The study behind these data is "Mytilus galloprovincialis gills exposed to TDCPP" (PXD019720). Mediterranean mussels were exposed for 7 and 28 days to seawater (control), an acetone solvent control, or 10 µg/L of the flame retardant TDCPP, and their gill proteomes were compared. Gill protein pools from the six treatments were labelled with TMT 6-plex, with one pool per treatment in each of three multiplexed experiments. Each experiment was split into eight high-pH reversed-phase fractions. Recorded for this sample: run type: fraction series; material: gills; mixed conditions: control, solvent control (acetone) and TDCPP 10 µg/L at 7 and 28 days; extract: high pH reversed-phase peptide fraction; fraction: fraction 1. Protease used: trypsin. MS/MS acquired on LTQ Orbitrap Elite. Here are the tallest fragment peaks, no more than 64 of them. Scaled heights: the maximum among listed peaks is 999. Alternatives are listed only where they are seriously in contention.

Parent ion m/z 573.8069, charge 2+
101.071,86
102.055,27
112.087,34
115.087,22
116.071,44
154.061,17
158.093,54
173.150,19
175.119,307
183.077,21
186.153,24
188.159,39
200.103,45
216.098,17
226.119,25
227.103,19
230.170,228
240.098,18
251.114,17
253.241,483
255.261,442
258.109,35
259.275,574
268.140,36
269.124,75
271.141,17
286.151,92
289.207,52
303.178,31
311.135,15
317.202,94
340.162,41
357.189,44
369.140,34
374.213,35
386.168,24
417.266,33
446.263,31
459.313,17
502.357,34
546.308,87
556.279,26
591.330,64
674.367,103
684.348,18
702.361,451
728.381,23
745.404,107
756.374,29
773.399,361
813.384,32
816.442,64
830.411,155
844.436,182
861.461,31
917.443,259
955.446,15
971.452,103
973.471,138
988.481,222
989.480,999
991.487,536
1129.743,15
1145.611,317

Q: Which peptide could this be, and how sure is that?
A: [TMT6plex]-SQEQAAQR
Est. probability: 95%
Could also be: -

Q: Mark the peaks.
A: y1 at 175.119, y2 at 303.178, y3 at 374.213, y7 at 830.411, b1 at 317.202, b4 at 702.361, b5 at 773.399, b6 at 844.436, y1-NH3 at 158.093, y2-NH3 at 286.151, y3-NH3 at 357.189, y5-NH3 at 556.279, y7-NH3 at 813.384, b4-H2O at 684.348, b5-NH3 at 756.374, a1 at 289.207, a2 at 417.266, a3 at 546.308, a4 at 674.367, a5 at 745.404, a6 at 816.442, int QAA at 271.141, int QEQ at 386.168, imm. Q at 101.071, imm. E at 102.055, imm. R-NH3 at 112.087, whole tag at 230.170

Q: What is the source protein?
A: Ubiquilin-4 (MGAL_10B000573, A0A8B6EZ75), residues 88 to 95.